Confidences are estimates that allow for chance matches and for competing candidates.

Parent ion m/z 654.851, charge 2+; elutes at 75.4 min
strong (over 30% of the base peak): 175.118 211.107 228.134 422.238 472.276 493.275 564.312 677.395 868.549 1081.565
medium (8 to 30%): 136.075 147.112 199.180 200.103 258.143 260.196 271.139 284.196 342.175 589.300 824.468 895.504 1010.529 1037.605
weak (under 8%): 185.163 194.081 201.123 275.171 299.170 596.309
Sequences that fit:
1. VQADAFLAAFQK (almost certain)
Mods: none
Elemental formula: C61H93N15O17
Explained intensity: 65%
Cleavages seen: 10 of 11
Neutral mass: 1307.687 Da
Fragment ions: 147.112 = y1 | 275.171 = y2 | 422.238 = y3 | 493.275 = y4 | 564.312 = y5 | 677.395 = y6 | 824.468 = y7 | 895.504 = y8 | 1010.529 = y9 | 1081.565 = y10 | 228.134 = b2 | 299.170 = b3 | 258.143 = y2-17 | 596.309 = y11-18^2+ | 211.107 = b2-17 | 200.103 = internal QA

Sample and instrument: Ancient dental calculus from individuals at archaeological sites in the Eastern Eurasian steppe was analysed by shotgun proteomics to detect dietary milk proteins. The aim was to date the onset of ruminant and horse dairying across about 5000 years. The sample: organism: Homo sapiens (ancient); material: dental calculus; extract: demineralized, SP3 protein extraction. Protein cleavage by trypsin. MS instrument: Q Exactive.